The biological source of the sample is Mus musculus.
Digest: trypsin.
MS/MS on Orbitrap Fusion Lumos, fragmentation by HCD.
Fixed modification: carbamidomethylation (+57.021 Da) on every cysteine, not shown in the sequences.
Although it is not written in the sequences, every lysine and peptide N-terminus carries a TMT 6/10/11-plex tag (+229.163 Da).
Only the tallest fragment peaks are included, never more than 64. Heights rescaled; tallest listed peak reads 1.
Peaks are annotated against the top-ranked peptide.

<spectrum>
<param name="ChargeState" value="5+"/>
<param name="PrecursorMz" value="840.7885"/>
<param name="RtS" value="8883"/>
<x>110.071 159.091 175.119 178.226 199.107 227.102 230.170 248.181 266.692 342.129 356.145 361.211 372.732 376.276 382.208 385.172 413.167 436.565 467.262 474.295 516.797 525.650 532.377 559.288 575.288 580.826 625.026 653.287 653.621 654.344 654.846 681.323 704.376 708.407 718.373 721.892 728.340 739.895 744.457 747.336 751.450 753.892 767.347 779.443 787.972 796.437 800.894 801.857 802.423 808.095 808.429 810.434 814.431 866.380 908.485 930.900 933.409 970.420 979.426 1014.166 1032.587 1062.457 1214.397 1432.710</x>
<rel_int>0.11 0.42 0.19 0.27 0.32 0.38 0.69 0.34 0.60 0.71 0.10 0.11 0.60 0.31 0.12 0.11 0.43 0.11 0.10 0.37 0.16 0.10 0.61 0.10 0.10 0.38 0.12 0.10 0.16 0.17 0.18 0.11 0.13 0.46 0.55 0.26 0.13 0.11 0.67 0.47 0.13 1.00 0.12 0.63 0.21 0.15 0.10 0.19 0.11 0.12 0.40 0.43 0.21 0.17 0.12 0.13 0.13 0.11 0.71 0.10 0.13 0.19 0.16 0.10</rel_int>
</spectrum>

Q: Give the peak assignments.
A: 175.119 is y1 +R; 532.377 is y2 +K; 266.692 is y2^2; 744.457 is y4 +PD; 372.732 is y4^2; 559.288 is y7^2 +EED; 681.323 is y9^2 +ED; 767.347 is y11^2 +GD; 361.211 is b1 +M; 474.295 is b2 +L; 708.407 is b4 +PH; 779.443 is b5 +A; 467.262 is b7^2 +PG; 1032.587 is b8 +V; 516.797 is b8^2; 580.826 is b9^2 +Q; 654.344 is b10^2 +M(+15.99); 718.373 is b11^2 +Q; 753.892 is b12^2 +A; 810.434 is b13^2 +I; 801.857 is y12-98^2; 866.380 is y13-98^2; 930.900 is y14-98^2; 979.426 is y15-98^2; 751.450 is a5; 199.107 is internal PE-28; 227.102 is internal PE; 342.129 is internal PED; 356.145 is internal PEE; 382.208 is internal PGVQ; 413.167 is internal PEDA; 110.071 is immonium H; 230.170 is cleaved tag; 654.846 is b10^2+i

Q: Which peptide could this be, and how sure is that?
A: MLPHAPGVQM(+15.99)QAIPEDAIPEES(+79.97)GDEDEEDPDKR
Estimated confidence: high

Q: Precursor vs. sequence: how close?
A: m/z calculated: 840.7896. Resulting error: -1.3 ppm.

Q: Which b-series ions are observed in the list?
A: b1, b2, b4, b5, b7, b8, b9, b10, b11, b12 and b13.

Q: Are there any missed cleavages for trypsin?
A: Cleavage did not occur after K32; the total is 1.

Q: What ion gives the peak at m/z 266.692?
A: The ion at m/z 266.692 is y2^2, corresponding to the last 2 residues (KR), charge 2+.